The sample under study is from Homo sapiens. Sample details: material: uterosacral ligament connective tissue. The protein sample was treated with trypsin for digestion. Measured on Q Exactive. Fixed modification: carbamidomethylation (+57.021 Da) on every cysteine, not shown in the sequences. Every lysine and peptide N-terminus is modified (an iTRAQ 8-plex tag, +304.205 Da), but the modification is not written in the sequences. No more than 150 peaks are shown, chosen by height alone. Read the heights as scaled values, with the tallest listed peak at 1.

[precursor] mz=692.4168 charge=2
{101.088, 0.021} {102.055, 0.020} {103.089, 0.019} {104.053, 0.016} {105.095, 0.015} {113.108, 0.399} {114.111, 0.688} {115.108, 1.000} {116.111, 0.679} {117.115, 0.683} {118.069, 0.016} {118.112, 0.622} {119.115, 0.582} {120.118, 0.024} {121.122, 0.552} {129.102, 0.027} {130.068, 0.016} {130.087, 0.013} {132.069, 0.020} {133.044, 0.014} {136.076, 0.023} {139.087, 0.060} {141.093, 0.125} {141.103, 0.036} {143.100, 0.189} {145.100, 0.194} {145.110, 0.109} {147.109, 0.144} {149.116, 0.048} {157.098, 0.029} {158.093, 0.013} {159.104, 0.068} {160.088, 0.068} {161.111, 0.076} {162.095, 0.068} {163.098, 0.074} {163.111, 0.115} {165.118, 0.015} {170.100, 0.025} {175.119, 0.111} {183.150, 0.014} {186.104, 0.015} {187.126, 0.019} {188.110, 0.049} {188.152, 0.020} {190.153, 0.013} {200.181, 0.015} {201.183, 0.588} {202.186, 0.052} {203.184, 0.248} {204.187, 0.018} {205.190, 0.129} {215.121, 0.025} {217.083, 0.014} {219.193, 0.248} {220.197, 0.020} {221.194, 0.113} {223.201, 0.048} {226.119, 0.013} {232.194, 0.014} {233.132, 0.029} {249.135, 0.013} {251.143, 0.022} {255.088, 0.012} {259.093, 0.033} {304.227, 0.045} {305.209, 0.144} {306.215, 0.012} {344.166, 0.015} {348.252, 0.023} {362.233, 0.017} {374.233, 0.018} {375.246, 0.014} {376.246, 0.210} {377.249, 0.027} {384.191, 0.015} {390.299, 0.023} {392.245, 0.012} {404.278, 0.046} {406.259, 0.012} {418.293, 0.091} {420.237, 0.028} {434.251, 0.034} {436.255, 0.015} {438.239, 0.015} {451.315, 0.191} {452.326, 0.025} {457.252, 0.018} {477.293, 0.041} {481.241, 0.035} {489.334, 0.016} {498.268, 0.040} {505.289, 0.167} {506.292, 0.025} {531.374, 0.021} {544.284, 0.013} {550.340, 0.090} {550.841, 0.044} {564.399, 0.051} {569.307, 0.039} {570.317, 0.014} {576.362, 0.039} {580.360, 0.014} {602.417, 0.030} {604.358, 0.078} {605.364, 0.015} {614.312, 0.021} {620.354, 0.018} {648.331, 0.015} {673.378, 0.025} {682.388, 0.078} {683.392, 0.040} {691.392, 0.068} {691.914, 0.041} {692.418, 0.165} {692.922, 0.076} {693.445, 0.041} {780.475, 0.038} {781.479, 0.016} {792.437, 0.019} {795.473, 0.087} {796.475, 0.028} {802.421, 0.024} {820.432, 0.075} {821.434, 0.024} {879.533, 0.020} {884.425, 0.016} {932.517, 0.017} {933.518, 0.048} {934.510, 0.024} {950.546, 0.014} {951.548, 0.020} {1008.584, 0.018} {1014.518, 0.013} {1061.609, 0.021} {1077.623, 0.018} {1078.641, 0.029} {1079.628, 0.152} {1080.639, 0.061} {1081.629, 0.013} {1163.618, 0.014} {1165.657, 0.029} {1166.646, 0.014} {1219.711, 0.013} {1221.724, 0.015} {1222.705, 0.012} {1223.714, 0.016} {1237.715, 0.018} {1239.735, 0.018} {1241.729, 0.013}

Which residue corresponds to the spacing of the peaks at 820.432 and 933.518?
The two peaks differ by 113.086; this matches leucine or isoleucine (L/I), residue mass 113.084.

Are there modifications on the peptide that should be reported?
The answer is no.

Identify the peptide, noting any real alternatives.
AEVSELK (prob. 0.85)

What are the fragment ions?
imm(E) 102.055 | reporter 113.108 | reporter 114.111 | reporter 115.108 | reporter 116.111 | reporter 117.115 | reporter 118.112 | reporter 119.115 | reporter 120.118 | reporter 121.122 | intact tag 305.209 | intact tag isotope 306.215 | a1 348.252 | b1 376.246 | b1 isotope 377.249 | y1 451.315 | a2 477.293 | b2 505.289 | b2 isotope 506.292 | y2 564.399 | a3 576.362 | b3 604.358 | b3 isotope 605.364 | b4-H2O 673.378 | p++ 692.418 | p++ isotope 692.922 | y4 780.475 | y4 isotope 781.479 | a5 792.437 | b5-H2O 802.421 | b5 820.432 | b5 isotope 821.434 | y5 879.533 | b6 933.518 | y6 1008.584

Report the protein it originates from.
Coiled-coil domain-containing protein 57 (CCDC57, Q2TAC2), residues 90 to 96 (not unique: other genes encoding it, 1).

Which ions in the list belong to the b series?
b1, b2, b3, b5 and b6.

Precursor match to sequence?
Calculation gives m/z 692.4188, hence an error of -2.9 ppm.